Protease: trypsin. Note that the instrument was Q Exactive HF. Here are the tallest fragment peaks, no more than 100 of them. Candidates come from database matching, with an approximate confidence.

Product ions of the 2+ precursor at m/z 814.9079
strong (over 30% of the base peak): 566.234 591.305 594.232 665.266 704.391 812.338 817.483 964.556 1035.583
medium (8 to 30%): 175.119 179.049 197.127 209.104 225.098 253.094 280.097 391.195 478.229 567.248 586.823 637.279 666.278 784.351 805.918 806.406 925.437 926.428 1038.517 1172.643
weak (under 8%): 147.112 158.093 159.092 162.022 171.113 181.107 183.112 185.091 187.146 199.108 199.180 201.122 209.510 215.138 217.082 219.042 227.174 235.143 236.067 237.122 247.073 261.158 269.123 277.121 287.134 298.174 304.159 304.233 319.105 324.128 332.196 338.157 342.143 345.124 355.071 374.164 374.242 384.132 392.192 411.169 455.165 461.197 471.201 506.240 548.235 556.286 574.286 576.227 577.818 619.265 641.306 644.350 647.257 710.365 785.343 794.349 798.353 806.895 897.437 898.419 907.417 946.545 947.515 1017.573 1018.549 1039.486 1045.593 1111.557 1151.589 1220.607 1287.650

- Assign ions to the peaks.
  y1 at 175.119, y2 at 304.159, y3 at 391.195, y4 at 478.229, y5 at 591.305, y6 at 704.391, y7 at 817.483, y8 at 964.556, y9 at 1035.583, y10 at 1172.643, y10(2+) at 586.823, y11 at 1287.650, y11(2+) at 644.350, b3 at 342.143, b5 at 594.232, b6 at 665.266, b7 at 812.338, b8 at 925.437, b9 at 1038.517, b10 at 1151.589, y1-NH3 at 158.093, y2-NH3 at 287.134, y3-NH3 at 374.164, y4-NH3 at 461.197, y5-NH3 at 574.286, y8-H2O at 946.545, y8-NH3 at 947.515, y9-H2O at 1017.573, y9-NH3 at 1018.549, y10-H2O(2+) at 577.818, b5-H2O at 576.227, b6-H2O at 647.257, b8-H2O at 907.417, b11-H2O at 1220.607, a2 at 183.112, a5 at 566.234, a6 at 637.279, precursor-H2O(2+) at 805.918, precursor-NH3(2+) at 806.406, HA-CO internal at 181.107, LL-CO internal at 199.180, LS internal at 201.122, HA internal at 209.104, SE internal at 217.082, DH-CO internal at 225.098, LL internal at 227.174, MD internal at 247.073, DH internal at 253.094, FL internal at 261.158, DHA internal at 324.128, AFL internal at 332.196, FLL internal at 374.242, MDH internal at 384.132, DHAF internal at 471.201

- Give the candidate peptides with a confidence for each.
  1. (-17.03)-QVMDHAFLLLSSER: 0.99

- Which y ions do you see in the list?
  y1, y2, y3, y4, y5, y6, y7, y8, y9, y10 and y11.

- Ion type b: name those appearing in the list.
  b3, b5, b6, b7, b8, b9 and b10.

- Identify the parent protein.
  Protein-glutamine gamma-glutamyltransferase 4 (TGM4, P49221), residues 449 to 462.